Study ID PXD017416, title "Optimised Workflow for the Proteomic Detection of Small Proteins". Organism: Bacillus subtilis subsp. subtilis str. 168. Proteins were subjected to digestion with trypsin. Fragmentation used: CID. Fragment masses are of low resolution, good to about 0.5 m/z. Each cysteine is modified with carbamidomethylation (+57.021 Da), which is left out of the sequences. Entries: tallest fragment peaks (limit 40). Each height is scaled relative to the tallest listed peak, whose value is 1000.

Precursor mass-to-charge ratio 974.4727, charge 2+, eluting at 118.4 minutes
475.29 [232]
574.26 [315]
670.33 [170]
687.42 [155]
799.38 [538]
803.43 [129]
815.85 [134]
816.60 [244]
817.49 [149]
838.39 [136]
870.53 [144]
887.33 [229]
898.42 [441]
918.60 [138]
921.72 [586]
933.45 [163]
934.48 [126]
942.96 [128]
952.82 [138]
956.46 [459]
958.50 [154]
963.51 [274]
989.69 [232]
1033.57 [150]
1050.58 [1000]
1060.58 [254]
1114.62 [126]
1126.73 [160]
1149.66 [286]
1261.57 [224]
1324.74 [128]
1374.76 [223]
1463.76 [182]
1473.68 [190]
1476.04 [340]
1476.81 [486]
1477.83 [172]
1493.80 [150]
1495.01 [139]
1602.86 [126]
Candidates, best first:
* [Delta:H(2)C(2)]-SLEEGQEVSFEIVEGNR [probable]
Modified residues: an acetaldehyde adduct on the N-terminus
Precursor error: +4.5 ppm
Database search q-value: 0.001
Protein match: Cold shock protein CspD (cspD, P51777)
Residues the ladder does not order: S1-E4, G5-Q6, G15-R17
Ions assigned:
- y4, 475.29
- y5, 574.26
- b6, 670.33
- y6, 687.42
- b7, 799.38
- y7, 816.60
- y7 M+1, 817.49
- b8, 898.42
- y8, 963.51
- y9-NH3, 1033.57
- y9, 1050.58
- b10-H2O, 1114.62
- y10, 1149.66
- b11, 1261.57
- b12, 1374.76
- y13, 1463.76
- b13, 1473.68
- b14, 1602.86